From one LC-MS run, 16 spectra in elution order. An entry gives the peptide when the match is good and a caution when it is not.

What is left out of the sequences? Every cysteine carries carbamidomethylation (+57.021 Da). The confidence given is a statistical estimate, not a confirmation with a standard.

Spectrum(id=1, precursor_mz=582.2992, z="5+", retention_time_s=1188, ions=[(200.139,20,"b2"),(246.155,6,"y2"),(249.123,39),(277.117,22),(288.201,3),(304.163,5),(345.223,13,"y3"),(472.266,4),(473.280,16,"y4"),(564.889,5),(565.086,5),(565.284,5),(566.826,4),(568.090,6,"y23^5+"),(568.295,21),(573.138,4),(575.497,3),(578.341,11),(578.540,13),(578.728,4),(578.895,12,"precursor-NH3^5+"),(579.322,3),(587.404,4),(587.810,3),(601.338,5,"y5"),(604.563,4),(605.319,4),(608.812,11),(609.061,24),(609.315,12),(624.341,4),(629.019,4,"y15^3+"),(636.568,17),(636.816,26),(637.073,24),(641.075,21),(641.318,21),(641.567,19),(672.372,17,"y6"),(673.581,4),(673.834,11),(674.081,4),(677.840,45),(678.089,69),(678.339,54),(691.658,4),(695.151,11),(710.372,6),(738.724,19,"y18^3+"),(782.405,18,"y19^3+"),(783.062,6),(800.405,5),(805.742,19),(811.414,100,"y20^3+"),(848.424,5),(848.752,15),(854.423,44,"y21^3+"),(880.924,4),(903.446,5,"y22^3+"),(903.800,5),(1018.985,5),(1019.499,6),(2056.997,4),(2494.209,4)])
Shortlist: {"AKFESMAEEKRKREEEEKAQQVAR": 0.90}

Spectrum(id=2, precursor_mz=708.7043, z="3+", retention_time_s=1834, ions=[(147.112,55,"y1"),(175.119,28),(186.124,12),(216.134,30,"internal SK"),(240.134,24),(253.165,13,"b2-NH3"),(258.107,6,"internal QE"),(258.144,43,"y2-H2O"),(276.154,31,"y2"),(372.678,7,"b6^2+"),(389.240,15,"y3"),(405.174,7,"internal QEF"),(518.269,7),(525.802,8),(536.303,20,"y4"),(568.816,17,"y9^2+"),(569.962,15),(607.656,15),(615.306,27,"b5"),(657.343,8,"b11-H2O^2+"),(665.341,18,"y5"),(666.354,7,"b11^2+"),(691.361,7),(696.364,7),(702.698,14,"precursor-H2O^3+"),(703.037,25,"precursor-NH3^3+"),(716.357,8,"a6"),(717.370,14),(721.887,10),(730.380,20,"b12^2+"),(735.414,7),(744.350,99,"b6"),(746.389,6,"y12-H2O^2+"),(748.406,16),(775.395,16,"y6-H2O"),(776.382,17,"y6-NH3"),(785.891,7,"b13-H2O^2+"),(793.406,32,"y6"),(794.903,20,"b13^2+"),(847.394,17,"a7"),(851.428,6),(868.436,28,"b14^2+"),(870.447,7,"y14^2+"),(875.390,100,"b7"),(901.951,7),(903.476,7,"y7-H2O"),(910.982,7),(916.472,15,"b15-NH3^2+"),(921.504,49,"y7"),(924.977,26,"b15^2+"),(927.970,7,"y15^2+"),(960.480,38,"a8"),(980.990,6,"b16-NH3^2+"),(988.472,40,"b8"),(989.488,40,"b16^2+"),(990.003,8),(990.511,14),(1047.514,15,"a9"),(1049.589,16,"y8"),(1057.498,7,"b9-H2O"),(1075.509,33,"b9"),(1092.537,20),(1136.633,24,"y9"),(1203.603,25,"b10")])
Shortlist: {"LRDTEEMLSKKQEFLEK": 0.99}

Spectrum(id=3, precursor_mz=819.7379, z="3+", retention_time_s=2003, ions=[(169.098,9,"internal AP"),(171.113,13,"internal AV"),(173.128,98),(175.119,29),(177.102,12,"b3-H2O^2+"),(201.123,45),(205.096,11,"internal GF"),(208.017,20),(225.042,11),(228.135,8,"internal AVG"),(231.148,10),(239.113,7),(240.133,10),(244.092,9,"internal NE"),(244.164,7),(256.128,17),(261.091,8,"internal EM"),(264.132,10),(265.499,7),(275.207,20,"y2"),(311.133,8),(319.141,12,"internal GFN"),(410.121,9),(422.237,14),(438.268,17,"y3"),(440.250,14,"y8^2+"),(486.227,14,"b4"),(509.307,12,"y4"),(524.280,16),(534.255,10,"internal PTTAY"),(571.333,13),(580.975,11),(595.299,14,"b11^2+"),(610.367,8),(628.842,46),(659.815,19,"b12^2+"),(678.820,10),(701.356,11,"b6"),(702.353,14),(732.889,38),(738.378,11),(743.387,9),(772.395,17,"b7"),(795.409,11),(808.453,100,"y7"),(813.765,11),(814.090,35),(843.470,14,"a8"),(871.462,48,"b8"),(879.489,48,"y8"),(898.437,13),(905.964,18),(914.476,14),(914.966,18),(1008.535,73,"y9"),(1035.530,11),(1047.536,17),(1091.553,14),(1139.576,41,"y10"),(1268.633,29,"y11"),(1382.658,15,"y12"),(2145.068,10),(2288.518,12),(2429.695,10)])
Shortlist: {"DRVDKSAVGFNEMEAPTTAYKK": 0.99}

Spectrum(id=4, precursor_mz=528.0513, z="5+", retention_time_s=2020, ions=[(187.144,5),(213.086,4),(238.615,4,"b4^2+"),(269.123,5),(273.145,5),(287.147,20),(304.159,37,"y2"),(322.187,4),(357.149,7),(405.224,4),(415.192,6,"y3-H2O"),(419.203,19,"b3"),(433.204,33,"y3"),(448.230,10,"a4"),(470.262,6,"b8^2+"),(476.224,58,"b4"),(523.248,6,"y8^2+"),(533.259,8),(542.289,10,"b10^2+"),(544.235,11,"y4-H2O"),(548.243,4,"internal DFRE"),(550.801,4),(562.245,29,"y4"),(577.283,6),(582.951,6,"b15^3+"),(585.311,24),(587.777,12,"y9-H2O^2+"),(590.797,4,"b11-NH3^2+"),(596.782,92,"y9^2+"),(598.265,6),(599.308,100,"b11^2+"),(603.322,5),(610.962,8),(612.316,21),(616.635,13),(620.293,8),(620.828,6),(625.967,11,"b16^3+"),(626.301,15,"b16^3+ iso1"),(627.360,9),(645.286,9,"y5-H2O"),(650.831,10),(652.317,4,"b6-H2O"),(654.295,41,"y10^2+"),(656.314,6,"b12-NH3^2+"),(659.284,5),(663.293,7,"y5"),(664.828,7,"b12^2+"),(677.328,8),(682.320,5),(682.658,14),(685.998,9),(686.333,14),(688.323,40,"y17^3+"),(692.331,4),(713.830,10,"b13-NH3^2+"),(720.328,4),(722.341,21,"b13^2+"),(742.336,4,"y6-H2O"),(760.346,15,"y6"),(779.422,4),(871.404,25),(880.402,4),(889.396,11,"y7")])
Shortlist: {"FRDGPPLRGSNMDFREPTEEER selected as M+1": 0.90}

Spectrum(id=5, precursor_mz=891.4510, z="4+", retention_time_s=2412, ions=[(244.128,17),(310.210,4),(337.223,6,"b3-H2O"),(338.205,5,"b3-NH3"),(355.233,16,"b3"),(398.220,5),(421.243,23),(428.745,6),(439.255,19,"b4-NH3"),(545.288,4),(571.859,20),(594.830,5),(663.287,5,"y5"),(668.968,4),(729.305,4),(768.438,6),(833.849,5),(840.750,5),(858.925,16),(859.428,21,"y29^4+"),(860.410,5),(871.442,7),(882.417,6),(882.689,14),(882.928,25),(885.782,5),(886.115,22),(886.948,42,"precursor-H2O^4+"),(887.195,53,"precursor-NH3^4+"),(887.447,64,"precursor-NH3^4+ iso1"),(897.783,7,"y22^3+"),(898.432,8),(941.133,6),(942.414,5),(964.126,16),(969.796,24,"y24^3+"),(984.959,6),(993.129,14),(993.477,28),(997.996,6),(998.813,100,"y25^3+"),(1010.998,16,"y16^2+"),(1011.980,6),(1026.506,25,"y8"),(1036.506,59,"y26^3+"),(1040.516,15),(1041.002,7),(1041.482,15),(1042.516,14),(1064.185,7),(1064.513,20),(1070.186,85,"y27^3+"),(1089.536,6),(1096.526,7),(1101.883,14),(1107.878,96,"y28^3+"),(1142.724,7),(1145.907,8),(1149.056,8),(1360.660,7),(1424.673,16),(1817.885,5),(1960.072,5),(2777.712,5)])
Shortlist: {"QLLTLSSELSQARDENKRTHNDIIHNENMR": 0.90}

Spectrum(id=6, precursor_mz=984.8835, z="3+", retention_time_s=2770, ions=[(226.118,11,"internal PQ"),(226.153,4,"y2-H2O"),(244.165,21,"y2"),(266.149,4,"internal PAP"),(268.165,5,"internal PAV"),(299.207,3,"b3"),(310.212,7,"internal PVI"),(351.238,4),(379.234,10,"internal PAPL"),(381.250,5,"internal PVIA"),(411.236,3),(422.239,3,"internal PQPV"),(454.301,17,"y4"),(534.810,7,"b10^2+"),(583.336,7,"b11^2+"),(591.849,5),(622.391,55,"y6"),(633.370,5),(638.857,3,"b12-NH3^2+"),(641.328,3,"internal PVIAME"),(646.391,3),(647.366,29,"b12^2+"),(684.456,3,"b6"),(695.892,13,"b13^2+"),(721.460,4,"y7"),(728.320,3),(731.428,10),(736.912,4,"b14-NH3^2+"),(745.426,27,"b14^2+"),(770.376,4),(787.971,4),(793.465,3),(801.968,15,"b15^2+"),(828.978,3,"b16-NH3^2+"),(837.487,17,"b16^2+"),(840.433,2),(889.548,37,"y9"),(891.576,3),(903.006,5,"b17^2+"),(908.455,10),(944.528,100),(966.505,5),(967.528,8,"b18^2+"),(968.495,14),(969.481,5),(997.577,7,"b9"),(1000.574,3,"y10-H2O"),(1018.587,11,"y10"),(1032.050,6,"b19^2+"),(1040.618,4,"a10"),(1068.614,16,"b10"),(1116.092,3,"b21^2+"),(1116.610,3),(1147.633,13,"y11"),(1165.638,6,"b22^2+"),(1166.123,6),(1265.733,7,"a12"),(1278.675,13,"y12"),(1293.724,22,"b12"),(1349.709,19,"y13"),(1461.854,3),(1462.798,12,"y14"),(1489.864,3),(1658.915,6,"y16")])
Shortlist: {"KAVTKRSPEAPQPVIAMEEPAVPAPLPK selected as M+1": 0.90}

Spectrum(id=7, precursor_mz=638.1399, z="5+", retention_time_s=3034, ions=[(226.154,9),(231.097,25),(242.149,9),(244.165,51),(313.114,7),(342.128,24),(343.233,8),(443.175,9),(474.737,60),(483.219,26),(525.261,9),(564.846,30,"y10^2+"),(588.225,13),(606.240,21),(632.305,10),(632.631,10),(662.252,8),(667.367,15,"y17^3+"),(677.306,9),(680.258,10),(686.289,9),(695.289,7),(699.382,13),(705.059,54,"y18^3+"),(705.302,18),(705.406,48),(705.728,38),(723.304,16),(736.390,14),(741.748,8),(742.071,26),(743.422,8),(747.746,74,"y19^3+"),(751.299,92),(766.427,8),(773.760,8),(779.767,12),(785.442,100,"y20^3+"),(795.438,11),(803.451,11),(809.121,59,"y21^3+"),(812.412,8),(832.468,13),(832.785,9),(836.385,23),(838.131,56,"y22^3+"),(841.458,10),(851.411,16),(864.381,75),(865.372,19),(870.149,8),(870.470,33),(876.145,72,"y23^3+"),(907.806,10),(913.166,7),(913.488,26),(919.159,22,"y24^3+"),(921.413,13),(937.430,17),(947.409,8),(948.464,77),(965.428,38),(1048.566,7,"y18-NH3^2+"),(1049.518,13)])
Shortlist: {"SLETENSALQLQVTEREEVRGRELTGLK selected as M+1": 0.80, "none of these": 0.20}

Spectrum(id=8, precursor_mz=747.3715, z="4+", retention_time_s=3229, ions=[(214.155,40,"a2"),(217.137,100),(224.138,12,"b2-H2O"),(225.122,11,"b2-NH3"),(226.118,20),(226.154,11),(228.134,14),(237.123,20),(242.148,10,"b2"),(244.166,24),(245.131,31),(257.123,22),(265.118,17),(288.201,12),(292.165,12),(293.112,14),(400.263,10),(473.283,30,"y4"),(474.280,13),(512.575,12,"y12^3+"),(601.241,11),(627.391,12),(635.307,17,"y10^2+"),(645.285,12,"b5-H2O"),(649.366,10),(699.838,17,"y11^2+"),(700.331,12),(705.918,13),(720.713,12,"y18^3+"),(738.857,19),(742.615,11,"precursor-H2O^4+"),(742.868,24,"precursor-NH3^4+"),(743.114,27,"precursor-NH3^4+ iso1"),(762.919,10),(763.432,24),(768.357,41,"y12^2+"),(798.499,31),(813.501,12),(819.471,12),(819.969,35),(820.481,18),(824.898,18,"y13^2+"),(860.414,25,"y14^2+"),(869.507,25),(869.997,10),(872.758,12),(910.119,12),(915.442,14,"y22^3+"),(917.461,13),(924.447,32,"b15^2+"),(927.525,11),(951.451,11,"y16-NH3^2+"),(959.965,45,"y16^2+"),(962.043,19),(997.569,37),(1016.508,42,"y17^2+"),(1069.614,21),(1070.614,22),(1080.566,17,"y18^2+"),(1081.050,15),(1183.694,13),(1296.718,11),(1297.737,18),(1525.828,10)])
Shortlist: {"QIEYEYKLAQALHEMREQHDAQVR selected as M+1": 0.90}

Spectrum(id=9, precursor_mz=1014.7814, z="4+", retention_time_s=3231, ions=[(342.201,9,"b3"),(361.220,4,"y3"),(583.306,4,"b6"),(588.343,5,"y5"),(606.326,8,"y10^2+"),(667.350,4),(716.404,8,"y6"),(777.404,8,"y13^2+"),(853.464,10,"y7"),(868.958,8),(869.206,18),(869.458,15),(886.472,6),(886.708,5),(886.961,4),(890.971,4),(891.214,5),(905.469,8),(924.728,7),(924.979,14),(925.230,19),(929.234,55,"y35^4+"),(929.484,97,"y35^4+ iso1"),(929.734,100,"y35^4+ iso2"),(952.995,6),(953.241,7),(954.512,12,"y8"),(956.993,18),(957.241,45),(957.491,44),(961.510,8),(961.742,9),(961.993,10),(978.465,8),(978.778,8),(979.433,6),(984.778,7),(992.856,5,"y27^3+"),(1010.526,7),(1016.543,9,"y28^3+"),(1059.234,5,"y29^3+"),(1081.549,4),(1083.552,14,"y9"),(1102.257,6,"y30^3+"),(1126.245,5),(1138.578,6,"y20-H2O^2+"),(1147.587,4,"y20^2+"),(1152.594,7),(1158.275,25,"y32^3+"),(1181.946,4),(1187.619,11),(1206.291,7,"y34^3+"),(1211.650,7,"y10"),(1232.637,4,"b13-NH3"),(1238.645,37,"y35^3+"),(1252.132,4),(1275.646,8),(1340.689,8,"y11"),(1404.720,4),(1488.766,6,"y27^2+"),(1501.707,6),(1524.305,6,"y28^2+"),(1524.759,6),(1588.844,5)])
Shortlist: {"LVEPGSPAEKAGLLAGDRLVEVNGENVEKETHQQVVSR selected as M+1": 0.80, "LVEPGSPAEKAGLLAGDRLVEVN(deam)GENVEKETHQQVVSR": 0.10}

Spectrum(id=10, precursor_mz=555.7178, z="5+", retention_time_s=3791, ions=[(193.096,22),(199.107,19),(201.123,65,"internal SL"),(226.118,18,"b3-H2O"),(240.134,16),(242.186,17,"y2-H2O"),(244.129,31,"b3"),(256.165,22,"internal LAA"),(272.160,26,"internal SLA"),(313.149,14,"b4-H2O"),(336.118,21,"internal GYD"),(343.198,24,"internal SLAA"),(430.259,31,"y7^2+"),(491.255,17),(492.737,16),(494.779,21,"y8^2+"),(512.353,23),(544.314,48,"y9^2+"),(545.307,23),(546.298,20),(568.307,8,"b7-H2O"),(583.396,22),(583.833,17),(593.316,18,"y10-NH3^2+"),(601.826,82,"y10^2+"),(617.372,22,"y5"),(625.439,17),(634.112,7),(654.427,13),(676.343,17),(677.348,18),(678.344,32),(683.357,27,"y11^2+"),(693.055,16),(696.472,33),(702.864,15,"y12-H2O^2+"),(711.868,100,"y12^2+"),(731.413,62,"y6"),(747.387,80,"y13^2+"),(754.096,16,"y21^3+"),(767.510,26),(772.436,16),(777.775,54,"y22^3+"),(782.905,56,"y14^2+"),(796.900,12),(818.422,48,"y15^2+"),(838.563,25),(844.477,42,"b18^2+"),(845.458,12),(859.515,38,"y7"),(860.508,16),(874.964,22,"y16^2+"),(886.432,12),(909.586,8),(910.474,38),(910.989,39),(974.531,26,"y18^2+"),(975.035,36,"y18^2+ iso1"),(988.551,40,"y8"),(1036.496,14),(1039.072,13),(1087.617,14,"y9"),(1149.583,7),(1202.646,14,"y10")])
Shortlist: {"SGVSLAALKKALAAAGYDVEKNNSRIK": 0.99}

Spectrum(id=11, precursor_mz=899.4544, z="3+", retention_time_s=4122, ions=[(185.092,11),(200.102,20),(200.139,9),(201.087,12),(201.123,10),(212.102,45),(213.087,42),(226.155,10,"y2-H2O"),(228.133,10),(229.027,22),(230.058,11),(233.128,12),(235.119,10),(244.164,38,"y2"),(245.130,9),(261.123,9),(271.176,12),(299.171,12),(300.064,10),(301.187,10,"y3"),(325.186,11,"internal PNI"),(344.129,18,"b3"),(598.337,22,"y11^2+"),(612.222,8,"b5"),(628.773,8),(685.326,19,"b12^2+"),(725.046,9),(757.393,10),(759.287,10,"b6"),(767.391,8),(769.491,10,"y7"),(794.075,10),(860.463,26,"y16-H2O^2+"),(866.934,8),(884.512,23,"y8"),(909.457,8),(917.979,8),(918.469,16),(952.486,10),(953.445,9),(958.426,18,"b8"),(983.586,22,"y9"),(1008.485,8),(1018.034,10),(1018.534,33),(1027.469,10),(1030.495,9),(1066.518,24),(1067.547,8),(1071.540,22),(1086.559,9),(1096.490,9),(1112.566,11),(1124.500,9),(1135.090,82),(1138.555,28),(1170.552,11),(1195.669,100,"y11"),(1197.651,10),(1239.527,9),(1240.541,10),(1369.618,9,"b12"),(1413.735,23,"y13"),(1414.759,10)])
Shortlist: {"MPDMHFKAPNISMPDVDLNLKGPK selected as M+1": 0.90}

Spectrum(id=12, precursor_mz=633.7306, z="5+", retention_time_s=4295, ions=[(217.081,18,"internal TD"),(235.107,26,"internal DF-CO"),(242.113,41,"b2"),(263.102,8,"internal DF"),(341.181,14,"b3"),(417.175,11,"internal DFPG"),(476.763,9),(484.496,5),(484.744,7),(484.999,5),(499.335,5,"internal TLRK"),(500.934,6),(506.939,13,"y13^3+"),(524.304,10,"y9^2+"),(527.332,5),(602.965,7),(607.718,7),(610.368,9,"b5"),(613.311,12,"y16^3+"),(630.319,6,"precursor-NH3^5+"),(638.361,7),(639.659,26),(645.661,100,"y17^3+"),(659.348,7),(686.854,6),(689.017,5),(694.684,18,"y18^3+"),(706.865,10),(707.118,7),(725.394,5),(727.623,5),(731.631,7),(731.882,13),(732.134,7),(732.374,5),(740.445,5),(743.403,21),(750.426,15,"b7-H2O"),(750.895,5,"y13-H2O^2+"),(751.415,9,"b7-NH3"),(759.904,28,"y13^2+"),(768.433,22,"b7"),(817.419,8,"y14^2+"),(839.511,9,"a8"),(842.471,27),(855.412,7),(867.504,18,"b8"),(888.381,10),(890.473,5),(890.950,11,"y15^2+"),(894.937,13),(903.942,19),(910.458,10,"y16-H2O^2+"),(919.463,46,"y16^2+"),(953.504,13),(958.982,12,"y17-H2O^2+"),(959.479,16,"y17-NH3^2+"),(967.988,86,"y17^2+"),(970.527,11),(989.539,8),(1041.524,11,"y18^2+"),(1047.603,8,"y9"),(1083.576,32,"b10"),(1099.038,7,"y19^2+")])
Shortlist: {"(ac)-AQVLRGTVTDFPGFDERADAETLRKAMK": 0.90}

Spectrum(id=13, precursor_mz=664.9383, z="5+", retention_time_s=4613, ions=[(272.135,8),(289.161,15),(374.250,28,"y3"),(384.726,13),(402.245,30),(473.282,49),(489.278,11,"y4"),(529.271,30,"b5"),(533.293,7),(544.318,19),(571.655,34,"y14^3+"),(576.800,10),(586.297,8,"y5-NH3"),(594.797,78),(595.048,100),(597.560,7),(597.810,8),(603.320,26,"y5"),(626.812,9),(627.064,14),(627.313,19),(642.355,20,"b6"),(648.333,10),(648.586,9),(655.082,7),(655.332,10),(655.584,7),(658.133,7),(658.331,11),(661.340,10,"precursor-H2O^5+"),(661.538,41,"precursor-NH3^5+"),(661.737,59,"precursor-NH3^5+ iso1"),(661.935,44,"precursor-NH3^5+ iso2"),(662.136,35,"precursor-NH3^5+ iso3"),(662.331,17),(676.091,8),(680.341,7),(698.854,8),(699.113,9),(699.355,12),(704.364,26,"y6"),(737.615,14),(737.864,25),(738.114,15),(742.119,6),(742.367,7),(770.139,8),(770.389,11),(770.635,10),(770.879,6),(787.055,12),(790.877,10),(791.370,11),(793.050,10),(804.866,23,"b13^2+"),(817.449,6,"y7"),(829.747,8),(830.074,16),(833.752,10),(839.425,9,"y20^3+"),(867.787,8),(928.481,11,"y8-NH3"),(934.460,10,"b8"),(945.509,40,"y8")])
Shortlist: {"SRLGDLYEEEMRELRRQVDQLTNDKAR": 0.90}

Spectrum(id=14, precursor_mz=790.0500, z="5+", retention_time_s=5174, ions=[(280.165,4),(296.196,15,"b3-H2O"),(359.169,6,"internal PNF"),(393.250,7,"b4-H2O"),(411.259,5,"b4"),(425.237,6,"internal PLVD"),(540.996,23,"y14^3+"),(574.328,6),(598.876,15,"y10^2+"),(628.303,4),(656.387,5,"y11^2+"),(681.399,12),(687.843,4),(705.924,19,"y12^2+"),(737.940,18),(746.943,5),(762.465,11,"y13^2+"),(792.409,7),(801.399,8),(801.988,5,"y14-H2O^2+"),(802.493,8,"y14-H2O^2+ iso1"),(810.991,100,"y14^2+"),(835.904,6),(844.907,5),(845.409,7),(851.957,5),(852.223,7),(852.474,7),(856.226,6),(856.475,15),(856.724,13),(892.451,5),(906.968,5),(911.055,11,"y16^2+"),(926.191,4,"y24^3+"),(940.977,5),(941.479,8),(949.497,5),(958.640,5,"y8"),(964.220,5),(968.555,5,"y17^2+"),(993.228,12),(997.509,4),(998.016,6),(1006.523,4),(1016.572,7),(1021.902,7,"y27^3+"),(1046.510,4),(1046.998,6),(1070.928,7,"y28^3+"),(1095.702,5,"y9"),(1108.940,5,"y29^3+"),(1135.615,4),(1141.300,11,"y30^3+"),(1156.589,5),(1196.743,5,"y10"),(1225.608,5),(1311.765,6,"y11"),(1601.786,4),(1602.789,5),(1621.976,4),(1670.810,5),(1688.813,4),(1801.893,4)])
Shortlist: {"ISLPLPNFSSLNLRETNLDSLPLVDTHSKRTLLIK selected as M+1": 0.75, "none of these": 0.25}

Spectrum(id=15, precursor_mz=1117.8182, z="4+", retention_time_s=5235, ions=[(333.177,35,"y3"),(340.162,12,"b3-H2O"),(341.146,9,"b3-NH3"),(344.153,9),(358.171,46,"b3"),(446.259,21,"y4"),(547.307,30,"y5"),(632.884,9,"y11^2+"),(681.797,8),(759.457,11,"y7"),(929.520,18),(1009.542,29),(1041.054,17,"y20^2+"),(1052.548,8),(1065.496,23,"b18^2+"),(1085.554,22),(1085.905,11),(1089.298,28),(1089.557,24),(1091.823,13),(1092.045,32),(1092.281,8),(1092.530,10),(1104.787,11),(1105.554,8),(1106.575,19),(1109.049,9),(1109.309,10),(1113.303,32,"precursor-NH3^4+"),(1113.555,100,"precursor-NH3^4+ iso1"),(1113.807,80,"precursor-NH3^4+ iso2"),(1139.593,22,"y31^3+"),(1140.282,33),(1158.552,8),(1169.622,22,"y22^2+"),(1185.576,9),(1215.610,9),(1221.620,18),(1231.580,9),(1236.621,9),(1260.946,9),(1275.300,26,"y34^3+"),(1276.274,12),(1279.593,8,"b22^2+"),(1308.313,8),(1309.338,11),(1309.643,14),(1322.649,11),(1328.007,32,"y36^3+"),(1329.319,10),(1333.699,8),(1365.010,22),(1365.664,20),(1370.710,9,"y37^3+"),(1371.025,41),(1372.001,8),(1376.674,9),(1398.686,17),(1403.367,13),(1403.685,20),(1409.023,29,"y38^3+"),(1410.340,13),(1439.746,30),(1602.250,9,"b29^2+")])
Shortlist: {"NKDQGTYEDYVEGLRVFDKEGNGTVMGAEIRHVLVTLGEK selected as M+1": 0.90}

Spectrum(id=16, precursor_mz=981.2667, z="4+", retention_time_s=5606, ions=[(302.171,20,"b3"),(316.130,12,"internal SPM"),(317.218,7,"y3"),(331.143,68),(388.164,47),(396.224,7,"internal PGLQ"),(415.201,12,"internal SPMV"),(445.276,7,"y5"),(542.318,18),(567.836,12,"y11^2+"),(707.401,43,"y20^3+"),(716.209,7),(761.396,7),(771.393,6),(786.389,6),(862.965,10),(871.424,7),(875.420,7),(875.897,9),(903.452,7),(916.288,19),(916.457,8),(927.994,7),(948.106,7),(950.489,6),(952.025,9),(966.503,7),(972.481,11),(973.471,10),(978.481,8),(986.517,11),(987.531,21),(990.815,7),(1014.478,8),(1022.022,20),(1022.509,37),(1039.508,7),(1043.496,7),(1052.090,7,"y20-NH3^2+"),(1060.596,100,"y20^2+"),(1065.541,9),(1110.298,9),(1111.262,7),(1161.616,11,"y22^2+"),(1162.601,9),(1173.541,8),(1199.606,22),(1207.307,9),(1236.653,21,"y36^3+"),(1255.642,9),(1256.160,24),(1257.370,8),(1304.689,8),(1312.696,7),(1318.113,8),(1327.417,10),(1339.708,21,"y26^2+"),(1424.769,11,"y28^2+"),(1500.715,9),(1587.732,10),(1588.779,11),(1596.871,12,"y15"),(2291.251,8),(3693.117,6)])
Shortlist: {"TISPMVMDAKAVAGN(deam)ISDPGLQKSFLDSGYRILGAVAK": 0.85, "none of these": 0.15}

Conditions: Biological source: Homo sapiens. The sample: clinical group: rheumatoid arthritis; material: CD14+ monocytes; method: LC-MS/MS Q Exactive. The peptides come from proteins digested with trypsin. The spectra were recorded with HCD fragmentation.